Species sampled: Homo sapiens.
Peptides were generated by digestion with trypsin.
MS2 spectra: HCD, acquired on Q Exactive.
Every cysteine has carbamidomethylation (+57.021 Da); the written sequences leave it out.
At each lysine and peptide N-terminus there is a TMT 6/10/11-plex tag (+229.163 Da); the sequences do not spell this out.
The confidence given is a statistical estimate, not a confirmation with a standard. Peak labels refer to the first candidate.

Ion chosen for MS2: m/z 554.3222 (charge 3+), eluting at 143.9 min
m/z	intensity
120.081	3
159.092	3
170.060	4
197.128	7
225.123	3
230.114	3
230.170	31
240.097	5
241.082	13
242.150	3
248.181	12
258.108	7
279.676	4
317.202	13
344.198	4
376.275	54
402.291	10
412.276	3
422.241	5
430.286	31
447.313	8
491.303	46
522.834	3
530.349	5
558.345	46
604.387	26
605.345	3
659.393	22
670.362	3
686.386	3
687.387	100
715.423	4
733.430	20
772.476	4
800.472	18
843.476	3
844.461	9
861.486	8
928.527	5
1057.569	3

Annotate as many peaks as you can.
| m/z | ion |
|---|---|
| 376.28 | y1 |
| 491.30 | y2 |
| 604.39 | y3 |
| 733.43 | y4 |
| 861.49 | y5 |
| 317.20 | b1 |
| 430.29 | b2 |
| 558.35 | b3 |
| 687.39 | b4 |
| 800.47 | b5 |
| 928.53 | b6 |
| 1057.57 | b7 |
| 715.42 | y4-18 |
| 843.48 | y5-18 |
| 844.46 | y5-17 |
| 422.24 | y5-18^2 |
| 412.28 | b2-18 |
| 670.36 | b4-17 |
| 402.29 | a2 |
| 530.35 | a3 |
| 659.39 | a4 |
| 772.48 | a5 |
| 230.11 | QE-28 internal |
| 240.10 | QE-18 internal |
| 242.15 | IQ internal |
| 258.11 | QE internal |
| 230.17 | cleaved tag |

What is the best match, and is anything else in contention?
SIQEIQELDK
How sure: 99%

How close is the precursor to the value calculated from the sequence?
m/z (calc) = 554.3222; error = -0.1 ppm.

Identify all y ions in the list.
y1, y2, y3, y4 and y5.

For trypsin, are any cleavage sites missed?
It has none.

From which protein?
Rho GDP-dissociation inhibitor 1 (ARHGDIA, P52565), residues 34 to 43.